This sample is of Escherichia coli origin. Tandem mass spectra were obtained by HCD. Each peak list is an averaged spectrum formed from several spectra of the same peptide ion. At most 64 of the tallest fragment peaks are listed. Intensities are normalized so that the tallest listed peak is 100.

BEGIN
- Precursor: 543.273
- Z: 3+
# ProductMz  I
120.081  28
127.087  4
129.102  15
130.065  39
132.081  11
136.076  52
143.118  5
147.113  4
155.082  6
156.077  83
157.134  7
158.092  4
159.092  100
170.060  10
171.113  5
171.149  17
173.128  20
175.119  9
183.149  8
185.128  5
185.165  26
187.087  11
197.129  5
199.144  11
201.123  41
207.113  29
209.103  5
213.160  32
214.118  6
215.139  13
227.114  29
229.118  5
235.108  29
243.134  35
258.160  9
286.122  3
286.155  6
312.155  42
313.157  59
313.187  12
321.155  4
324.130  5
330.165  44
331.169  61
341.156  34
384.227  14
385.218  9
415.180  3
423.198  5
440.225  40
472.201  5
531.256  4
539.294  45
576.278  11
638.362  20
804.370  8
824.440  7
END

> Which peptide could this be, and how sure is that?
#1 YAVGQGPMWVVVNAH: 99%

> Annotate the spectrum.
immonium W 159.09 | y1 156.08 | immonium Y 136.08 | y5 539.29 | y4 440.23 | y3 341.16 | b2 235.11 | y2 227.11 | a2 207.11 | y6 638.36 | VV-CO internal 171.15 | VVNA internal 384.23 | VVN internal 313.19 | VV internal 199.14 | b6 576.28 | WVV internal 385.22 | WV-CO internal 258.16 | b8 804.37 | y7 824.44 | WV internal 286.16 | GP internal 155.08 | VN internal 214.12 | AV-CO internal 143.12 | AV internal 171.11 | y4-NH3 423.20 | y2-H2O 209.10 | GPMW internal 472.20 | y3-NH3 324.13 | GP-CO internal 127.09 | PMW internal 415.18 | GPM internal 286.12

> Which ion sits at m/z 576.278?
The signal at m/z 576.278 is annotated b6: the first 6 residues (YAVGQG), charge 1+.

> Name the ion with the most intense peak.
The peak at m/z 159.092 is assigned to immonium W, which represents the immonium ion of tryptophan.

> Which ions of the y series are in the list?
y1, y2, y3, y4, y5, y6 and y7.